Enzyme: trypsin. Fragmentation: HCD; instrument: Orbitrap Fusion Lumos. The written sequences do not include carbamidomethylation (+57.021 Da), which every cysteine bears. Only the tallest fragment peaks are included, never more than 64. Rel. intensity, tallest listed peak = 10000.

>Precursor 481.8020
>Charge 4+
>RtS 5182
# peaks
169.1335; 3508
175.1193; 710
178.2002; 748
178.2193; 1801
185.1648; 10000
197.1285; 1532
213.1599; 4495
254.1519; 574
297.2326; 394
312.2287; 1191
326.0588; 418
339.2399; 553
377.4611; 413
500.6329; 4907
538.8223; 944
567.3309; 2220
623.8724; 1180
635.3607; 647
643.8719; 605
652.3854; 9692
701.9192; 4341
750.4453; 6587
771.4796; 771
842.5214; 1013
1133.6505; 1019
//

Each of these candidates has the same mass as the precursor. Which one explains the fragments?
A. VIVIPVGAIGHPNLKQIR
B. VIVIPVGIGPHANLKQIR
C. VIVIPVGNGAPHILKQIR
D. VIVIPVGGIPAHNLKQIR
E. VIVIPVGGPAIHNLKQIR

Option: B; peptide: VIVIPVGIGPHANLKQIR.

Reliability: 0.99
Assignments: internal PV-CO (169.13), y1+ (175.12), a2+ (185.16), internal PV (197.13), b2+ (213.16), internal PVG (254.15), b3+ (312.23), y14+++ (500.63), y9++ (538.82), y10++ (567.33), y11++ (623.87), y12-NH3++ (643.87), y12++ (652.39), y13++ (701.92), y14++ (750.45), y6+ (771.48), y7+ (842.52), y10+ (1133.65)